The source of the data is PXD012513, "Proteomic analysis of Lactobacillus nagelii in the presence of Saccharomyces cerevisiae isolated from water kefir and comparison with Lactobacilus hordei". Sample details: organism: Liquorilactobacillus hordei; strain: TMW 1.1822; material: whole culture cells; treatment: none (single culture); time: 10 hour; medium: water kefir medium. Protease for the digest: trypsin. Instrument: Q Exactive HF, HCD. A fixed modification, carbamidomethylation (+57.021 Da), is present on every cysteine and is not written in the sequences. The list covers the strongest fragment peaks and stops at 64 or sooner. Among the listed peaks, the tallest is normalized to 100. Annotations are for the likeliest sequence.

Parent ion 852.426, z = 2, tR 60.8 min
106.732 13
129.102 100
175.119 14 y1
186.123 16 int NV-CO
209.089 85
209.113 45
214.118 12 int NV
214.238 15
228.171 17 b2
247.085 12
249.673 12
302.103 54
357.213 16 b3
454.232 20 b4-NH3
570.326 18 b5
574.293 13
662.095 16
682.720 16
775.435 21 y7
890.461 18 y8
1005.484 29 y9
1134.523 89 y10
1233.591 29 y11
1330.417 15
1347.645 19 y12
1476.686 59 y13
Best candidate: KVENVEDDTASVLER (confidence 99%)
Modifications: none; Chemical formula: C70H118N20O29; Backbone bonds with an ion: 8 of 14; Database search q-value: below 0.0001; Taxon: Liquorilactobacillus hordei; Residues the ladder does not order: K1-V2, T9-E14